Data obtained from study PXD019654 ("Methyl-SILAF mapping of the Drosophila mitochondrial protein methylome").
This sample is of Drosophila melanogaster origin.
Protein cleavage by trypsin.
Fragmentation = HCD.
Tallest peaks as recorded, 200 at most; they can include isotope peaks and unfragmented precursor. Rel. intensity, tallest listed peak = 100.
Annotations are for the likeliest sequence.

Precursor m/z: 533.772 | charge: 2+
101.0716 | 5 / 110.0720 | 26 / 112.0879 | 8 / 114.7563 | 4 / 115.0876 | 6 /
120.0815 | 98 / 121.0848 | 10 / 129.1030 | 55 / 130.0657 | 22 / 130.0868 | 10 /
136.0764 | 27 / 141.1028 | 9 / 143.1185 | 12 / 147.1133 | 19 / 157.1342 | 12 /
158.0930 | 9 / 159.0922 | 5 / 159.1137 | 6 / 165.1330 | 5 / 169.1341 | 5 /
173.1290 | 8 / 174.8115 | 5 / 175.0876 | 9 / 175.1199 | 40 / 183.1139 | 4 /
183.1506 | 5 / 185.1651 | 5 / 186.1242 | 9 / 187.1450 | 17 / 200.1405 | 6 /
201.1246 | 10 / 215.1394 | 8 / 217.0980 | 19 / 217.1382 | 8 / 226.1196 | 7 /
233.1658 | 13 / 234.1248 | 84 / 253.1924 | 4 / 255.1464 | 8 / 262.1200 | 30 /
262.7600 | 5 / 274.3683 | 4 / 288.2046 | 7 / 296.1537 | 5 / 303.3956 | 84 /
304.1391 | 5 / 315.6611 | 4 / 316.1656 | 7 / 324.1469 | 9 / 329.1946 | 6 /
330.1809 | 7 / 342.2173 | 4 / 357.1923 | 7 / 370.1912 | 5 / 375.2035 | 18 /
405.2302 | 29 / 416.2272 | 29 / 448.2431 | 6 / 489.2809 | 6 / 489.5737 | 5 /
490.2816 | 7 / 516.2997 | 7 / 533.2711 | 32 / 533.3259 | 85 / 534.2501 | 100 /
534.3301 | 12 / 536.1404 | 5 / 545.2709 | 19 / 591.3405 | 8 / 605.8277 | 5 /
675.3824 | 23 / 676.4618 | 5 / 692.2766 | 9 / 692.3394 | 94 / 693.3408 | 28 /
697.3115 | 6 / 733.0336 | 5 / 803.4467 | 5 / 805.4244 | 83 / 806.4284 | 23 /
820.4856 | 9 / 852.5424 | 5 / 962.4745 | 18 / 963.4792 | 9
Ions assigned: 112.0879 imm. R-NH3 | 120.0815 imm. F | 121.0848 imm. F iso1 | 158.0930 y(1)-NH3 | 175.1199 y(1) | 234.1248 a(2) | 255.1464 y(2)-NH3 | 262.1200 b(2) | 329.1946 y(3) | 357.1923 b(3)-H2O | 375.2035 b(3) | 416.2272 y(4) | 545.2709 y(5) | 692.3394 y(6) | 693.3408 y(6) iso1 | 805.4244 y(7) | 806.4284 y(7) iso1
Candidates, best first:
1. NFIFESGPR [confident]
Mods: none
Theoretical neutral mass: 1065.5243 Da
Cleavages seen: 6 of 8
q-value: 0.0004
Protein: Protoporphyrinogen oxidase (Ppox, Q9U8D0)
Residues: 49-57
Species: Drosophila melanogaster
Neutral mass: 1065.529 Da
Stretches of unproven order: N1-F2, G7-P8